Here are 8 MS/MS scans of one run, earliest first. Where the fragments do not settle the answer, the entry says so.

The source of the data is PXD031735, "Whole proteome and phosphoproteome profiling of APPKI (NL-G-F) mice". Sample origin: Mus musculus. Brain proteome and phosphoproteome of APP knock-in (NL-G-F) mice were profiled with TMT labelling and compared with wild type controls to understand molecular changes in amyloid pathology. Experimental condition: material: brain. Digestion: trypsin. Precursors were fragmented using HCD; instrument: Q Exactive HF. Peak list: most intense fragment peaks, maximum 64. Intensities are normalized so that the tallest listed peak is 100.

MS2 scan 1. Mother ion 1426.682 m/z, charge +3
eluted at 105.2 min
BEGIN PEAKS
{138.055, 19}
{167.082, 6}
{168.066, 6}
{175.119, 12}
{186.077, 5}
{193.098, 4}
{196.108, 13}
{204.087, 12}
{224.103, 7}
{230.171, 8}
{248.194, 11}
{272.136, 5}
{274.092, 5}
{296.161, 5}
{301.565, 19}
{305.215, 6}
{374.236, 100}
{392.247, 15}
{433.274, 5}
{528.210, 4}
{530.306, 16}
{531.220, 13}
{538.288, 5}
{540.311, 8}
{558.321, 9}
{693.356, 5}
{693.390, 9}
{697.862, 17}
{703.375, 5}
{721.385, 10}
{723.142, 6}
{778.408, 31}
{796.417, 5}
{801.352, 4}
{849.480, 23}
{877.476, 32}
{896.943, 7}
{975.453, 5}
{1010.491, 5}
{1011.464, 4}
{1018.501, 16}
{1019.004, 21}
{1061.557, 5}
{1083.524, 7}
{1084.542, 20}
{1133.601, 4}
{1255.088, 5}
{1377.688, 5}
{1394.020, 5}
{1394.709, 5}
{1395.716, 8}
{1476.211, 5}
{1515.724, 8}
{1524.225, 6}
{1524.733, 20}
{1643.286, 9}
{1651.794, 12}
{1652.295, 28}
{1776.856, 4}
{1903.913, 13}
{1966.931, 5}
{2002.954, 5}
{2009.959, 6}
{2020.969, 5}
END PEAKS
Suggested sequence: (+304.21)-S(+79.97)PSYGVPSAPPTLEGSAEEPFPGGGEGPRPGPSSEQLNR picked at isotope +2
Assignment confidence: 55%
Could also be: (+304.21)-SPS(+79.97)YGVPSAPPTLEGSAEEPFPGGGEGPRPGPSSEQLNR picked at isotope +2 [35%]
Source protein: Mitochondrial outer membrane protein SLC25A46 (Slc25a46, Q9CQS4)
Matched peaks for the leading candidate: {"175.119": "y1", "272.136": "y2-NH3", "296.161": "int. PPT", "305.215": "tag ion", "530.306": "y4", "538.288": "int. PPTLE", "558.321": "b3-H3PO4", "697.862": "y13++", "721.385": "b4-H3PO4", "778.408": "b5-H3PO4", "801.352": "b4-H2O", "877.476": "b6-H3PO4", "975.453": "b6", "1018.501": "y20++", "1019.004": "y20++ M+1", "1061.557": "b8-H3PO4", "1084.542": "y10", "1255.088": "y25++", "1377.688": "y13-NH3", "1394.709": "y13", "1395.716": "y13 M+1"}

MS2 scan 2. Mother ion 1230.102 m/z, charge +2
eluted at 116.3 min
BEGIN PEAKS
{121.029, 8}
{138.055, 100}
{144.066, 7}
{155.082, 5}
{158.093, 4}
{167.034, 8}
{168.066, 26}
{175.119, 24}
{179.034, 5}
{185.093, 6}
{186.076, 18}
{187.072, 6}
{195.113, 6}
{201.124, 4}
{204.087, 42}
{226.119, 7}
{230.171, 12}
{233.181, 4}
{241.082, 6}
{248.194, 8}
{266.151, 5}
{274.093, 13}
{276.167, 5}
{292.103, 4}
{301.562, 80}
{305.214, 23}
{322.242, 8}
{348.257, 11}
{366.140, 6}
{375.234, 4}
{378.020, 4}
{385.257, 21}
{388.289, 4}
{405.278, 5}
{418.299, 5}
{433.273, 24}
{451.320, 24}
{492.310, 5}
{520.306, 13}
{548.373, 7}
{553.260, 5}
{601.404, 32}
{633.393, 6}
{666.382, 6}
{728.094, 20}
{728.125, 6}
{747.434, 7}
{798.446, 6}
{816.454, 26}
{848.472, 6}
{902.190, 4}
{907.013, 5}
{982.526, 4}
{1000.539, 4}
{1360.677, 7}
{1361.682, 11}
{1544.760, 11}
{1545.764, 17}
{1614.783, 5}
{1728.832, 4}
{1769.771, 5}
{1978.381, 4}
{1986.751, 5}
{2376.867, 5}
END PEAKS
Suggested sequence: (+304.21)-QSLNS(+79.97)PSPGETEMDLLVTR picked at isotope +1
Assignment confidence: 98%
PTMs: a TMTpro tag on the N-terminus and phosphorylation on S5
Backbone bonds with an ion: 10 of 18
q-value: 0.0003
Matched peaks: {"158.093": "y1-NH3", "175.119": "y1", "276.167": "y2", "305.214": "tag ion", "375.234": "y3", "405.278": "a1", "433.273": "b1", "492.310": "a2", "520.306": "b2", "601.404": "y5", "633.393": "b3", "747.434": "b4", "816.454": "b5-H3PO4", "1000.539": "b7-H3PO4", "1360.677": "y12", "1361.682": "y12 M+1", "1544.760": "y14", "1545.764": "y14 M+1"}

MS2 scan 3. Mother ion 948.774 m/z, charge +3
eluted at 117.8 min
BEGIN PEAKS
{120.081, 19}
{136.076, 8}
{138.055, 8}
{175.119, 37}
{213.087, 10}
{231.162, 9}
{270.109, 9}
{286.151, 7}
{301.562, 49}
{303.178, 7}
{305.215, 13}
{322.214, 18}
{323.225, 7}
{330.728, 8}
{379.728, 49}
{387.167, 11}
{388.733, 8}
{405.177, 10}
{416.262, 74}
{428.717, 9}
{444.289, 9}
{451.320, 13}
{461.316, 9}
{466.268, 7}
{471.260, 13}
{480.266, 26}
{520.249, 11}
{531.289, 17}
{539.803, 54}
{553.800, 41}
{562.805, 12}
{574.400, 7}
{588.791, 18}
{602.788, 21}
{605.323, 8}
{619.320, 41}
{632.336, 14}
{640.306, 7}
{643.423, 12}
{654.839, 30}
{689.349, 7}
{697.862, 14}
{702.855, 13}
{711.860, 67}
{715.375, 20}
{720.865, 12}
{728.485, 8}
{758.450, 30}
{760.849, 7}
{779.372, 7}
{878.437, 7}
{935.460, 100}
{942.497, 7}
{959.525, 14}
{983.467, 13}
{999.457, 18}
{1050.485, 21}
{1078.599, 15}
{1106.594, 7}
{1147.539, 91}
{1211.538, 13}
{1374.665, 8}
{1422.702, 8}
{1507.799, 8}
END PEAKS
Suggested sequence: none found

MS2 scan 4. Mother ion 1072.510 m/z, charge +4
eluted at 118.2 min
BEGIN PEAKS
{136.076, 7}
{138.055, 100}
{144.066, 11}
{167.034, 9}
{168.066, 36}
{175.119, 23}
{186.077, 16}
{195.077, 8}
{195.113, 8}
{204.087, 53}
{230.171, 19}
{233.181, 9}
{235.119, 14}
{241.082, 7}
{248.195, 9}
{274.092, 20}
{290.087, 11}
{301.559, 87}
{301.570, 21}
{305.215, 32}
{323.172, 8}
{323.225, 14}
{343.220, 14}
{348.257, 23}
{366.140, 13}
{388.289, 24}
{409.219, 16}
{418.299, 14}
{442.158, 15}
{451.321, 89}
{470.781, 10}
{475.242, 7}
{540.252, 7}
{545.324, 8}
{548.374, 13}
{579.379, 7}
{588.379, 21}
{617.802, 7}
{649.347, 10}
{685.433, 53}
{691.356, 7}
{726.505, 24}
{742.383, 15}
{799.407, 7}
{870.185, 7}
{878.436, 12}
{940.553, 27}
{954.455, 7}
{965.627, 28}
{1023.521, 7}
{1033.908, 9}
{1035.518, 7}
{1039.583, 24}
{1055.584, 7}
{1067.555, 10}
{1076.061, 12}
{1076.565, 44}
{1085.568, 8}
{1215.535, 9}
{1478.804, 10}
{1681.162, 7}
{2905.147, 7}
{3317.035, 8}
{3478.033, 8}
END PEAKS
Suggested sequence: (+304.21)-FRT(+79.97)PSELHNDNFS(+79.97)LSTIAEGSHPNDDPSAPHK(+304.21) picked at isotope +1
Assignment confidence: 20%
Could also be: (+304.21)-FRT(+79.97)PSELHNDNFSLS(+79.97)TIAEGSHPNDDPSAPHK(+304.21) picked at isotope +1 [15%]; (+304.21)-FRT(+79.97)PSELHNDNFSLSTIAEGS(+79.97)HPNDDPSAPHK(+304.21) picked at isotope +1 [10%]; (+304.21)-FRT(+79.97)PSELHNDNFSLST(+79.97)IAEGSHPNDDPSAPHK(+304.21) picked at isotope +1 [10%]; another sequence or form [45%]
Matched peaks for the leading candidate: {"305.215": "tag ion", "343.220": "y3++", "442.158": "int. PNDD", "451.321": "y1", "470.781": "y6++", "588.379": "y2", "685.433": "y3", "691.356": "y10++", "742.383": "b10-H3PO4++", "799.407": "b11-H3PO4++", "940.553": "y6", "1055.584": "y7"}

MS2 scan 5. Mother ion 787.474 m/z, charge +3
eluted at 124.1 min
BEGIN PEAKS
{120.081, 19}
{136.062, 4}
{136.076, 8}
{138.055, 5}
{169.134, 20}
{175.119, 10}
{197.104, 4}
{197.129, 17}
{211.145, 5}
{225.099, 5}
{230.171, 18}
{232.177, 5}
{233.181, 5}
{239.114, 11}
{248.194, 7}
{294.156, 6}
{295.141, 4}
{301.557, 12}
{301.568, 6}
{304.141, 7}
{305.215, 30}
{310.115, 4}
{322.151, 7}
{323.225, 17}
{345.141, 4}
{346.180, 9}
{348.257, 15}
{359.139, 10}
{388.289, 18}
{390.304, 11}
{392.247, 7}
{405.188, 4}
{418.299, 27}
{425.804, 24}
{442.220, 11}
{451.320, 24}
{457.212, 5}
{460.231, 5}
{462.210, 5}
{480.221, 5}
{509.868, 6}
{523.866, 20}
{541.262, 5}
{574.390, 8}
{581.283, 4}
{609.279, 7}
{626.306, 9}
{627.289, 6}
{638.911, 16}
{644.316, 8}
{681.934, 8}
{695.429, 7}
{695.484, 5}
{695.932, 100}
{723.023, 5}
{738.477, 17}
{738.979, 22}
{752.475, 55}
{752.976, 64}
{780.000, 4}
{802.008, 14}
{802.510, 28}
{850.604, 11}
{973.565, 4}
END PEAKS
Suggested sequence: (+304.21)-IK(+304.21)PVTENLVLPSHTGF
Assignment confidence: 90%
PTMs: a TMTpro tag on the N-terminus and a TMTpro tag on K2
Backbone bonds with an ion: 8 of 15
Source protein: Transcriptional regulator ATRX (Atrx, Q61687)
Peptide ends: one end was not made by the enzyme
Matched peaks: {"120.081": "imm F", "304.141": "int. PSH-H2O", "305.215": "tag ion", "322.151": "int. PSH", "345.141": "int. TEN", "390.304": "a1", "418.299": "b1", "425.804": "b2++", "480.221": "int. PSHTG", "523.866": "b4++", "541.262": "int. PVTEN", "574.390": "b5++", "627.289": "y6-H2O", "638.911": "b6++", "695.932": "b7++", "752.475": "b8++", "752.976": "b8++ M+1", "802.008": "b9++", "850.604": "b2"}

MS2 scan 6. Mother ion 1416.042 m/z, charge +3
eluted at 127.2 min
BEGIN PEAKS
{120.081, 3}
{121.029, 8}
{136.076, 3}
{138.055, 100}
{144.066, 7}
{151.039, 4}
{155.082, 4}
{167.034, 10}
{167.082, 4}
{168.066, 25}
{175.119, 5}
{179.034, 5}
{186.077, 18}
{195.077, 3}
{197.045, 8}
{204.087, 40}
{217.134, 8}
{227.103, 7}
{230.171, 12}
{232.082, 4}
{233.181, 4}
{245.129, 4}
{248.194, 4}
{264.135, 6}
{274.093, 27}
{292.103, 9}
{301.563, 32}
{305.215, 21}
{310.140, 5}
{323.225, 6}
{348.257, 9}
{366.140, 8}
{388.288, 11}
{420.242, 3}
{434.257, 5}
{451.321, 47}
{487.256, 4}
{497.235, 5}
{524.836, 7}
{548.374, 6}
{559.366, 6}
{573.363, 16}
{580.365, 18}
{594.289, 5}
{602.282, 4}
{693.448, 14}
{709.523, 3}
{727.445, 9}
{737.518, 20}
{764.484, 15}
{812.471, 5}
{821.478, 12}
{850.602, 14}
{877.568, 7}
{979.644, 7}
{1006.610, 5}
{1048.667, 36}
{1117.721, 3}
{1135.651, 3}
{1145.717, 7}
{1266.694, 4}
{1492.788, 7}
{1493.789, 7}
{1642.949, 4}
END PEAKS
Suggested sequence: (+304.21)-K(+304.21)LES(+79.97)PPPSTNPFLEDETT(+79.97)PEMEELALEK(+304.21) picked at isotope +2
Assignment confidence: 75%
Could also be: (+304.21)-K(+304.21)LES(+79.97)PPPSTNPFLEDET(+79.97)TPEMEELALEK(+304.21) picked at isotope +2 [20%]
Source protein: Vacuolar protein sorting-associated protein 53 homolog (Vps53, Q8CCB4)
Matched peaks for the leading candidate: {"120.081": "imm F", "305.215": "tag ion", "451.321": "y1", "487.256": "int. PFLE", "497.235": "int. PPSTN", "524.836": "b4-H3PO4++", "573.363": "b5-H3PO4++", "580.365": "y2", "594.289": "int. PPPSTN", "602.282": "int. PFLED", "693.448": "y3", "709.523": "a1", "737.518": "b1", "764.484": "y4", "821.478": "b10-H3PO4++", "850.602": "b2", "877.568": "y5", "979.644": "b3", "1006.610": "y6", "1048.667": "b4-H3PO4", "1135.651": "y7", "1145.717": "b5-H3PO4", "1266.694": "y8", "1492.788": "y10", "1493.789": "y10 M+1"}

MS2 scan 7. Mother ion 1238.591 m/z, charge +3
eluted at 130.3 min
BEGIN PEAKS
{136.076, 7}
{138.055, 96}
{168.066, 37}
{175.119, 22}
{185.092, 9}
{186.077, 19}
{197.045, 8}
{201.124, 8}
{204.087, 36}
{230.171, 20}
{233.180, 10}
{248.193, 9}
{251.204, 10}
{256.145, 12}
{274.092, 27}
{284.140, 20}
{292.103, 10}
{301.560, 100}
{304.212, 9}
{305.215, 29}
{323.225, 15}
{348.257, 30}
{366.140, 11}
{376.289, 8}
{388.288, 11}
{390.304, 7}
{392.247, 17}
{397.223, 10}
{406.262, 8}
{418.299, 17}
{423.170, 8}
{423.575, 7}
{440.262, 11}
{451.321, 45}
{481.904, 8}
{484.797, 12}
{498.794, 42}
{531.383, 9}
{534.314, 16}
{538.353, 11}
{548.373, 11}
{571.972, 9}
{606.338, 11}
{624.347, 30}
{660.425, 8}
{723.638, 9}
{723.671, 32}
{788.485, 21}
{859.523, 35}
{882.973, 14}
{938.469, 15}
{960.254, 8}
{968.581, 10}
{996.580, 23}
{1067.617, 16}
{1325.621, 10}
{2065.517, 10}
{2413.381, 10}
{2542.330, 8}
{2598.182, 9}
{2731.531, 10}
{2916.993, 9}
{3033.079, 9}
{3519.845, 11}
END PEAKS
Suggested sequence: (+304.21)-LLEQAHAPWLWDAWGPDSPSDSSAS(+79.97)PSPAPR picked at isotope +1
Assignment confidence: 60%
Could also be: (+304.21)-LLEQAHAPWLWDAWGPDSPSDSS(+79.97)ASPSPAPR picked at isotope +1 [15%]; (+304.21)-LLEQAHAPWLWDAWGPDSPSDS(+79.97)SASPSPAPR picked at isotope +1 [10%]; another sequence or form [15%]
Source protein: Centriole, cilia and spindle-associated protein (Ccsap, Q8QZT2)
Matched peaks for the leading candidate: {"175.119": "y1", "305.215": "tag ion", "390.304": "a1", "397.223": "int. PWL", "418.299": "b1", "440.262": "y4", "498.794": "b6++", "531.383": "b2", "534.314": "b7++", "606.338": "y6-H2O", "624.347": "y6", "660.425": "b3", "788.485": "b4", "859.523": "b5", "882.973": "b12++", "938.469": "y10-H3PO4", "968.581": "a6", "996.580": "b6", "1067.617": "b7"}

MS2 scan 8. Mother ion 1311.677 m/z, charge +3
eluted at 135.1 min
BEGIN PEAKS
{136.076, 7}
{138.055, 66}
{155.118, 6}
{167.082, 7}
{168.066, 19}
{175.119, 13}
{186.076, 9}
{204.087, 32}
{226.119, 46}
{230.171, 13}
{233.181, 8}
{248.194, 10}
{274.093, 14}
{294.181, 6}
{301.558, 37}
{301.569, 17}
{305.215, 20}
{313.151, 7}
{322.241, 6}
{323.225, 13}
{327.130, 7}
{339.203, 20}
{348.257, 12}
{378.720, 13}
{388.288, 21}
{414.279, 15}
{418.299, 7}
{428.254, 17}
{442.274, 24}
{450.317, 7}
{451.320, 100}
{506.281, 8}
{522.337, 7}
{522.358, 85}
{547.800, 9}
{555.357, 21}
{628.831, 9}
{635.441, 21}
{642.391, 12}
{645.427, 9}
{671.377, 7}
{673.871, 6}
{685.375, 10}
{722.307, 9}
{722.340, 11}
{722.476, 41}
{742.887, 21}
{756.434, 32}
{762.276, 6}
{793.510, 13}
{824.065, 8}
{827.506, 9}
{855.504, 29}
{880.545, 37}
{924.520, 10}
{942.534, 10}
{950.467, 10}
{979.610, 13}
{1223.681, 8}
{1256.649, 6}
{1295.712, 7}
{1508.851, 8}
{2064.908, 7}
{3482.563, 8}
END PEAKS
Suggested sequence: (+304.21)-HLSNVSS(+79.97)TGSIDMVDSPQLATLADEVSASLAK(+304.21) picked at isotope +1
Assignment confidence: 75%
Could also be: (+304.21)-HLSNVSSTGS(+79.97)IDMVDSPQLATLADEVSASLAK(+304.21) picked at isotope +1 [5%]; (+304.21)-HLSNVSST(+79.97)GSIDMVDSPQLATLADEVSASLAK(+304.21) picked at isotope +1 [5%]; another sequence or form [15%]
Source protein: Microtubule-associated protein tau (Mapt, P10637)
Matched peaks for the leading candidate: {"226.119": "int. PQ", "305.215": "tag ion", "313.151": "int. SPQ", "339.203": "int. PQL", "378.720": "b4++", "414.279": "a1", "428.254": "b5++", "442.274": "b1", "451.320": "y1", "506.281": "b7-H3PO4++", "522.358": "y2", "555.357": "b2", "628.831": "b10-H3PO4++", "635.441": "y3", "642.391": "b3", "685.375": "b11-H3PO4++", "722.476": "y4", "742.887": "b12-H3PO4++", "756.434": "b4", "793.510": "y5", "827.506": "a5", "855.504": "b5", "880.545": "y6", "924.520": "b6-H2O", "942.534": "b6", "979.610": "y7", "1223.681": "y9", "1256.649": "b10-H3PO4", "1508.851": "y12"}